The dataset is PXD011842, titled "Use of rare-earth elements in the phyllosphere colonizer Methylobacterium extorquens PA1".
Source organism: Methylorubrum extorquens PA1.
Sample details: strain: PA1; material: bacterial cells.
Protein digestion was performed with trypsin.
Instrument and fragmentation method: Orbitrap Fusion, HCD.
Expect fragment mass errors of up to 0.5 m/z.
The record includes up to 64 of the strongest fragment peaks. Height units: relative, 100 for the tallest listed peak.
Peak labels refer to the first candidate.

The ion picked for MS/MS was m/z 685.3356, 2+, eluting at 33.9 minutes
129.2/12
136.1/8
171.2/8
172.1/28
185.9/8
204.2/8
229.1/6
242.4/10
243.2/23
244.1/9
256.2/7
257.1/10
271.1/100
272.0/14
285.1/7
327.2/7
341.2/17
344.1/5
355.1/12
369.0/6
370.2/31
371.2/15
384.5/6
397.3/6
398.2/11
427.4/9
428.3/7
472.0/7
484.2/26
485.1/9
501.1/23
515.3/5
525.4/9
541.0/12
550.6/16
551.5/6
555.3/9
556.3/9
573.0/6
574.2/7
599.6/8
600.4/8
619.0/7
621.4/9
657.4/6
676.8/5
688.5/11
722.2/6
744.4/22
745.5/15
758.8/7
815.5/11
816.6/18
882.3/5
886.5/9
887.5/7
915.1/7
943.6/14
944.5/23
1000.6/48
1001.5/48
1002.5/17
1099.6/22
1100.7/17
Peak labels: {"271.1": "b3", "1001.5": "a13", "1000.6": "y12", "370.2": "b4", "172.1": "b2", "484.2": "b6", "501.1": "y12^2", "944.5": "a12", "243.2": "a3", "744.4": "y8", "1099.6": "y13", "1100.7": "y13 isotope", "341.2": "y3", "550.6": "y13^2", "943.6": "y11", "129.2": "y1-18", "815.5": "y9", "398.2": "y4", "886.5": "y10", "427.4": "b5", "555.3": "b7", "485.1": "b6 isotope", "204.2": "y2", "887.5": "y10 isotope"}
Suggested sequence: (carb)-GAVVGGAAGSMAGHGK
Probability correct: 90%
Precursor mass error: -0.1 ppm | Bond coverage: 10 of 15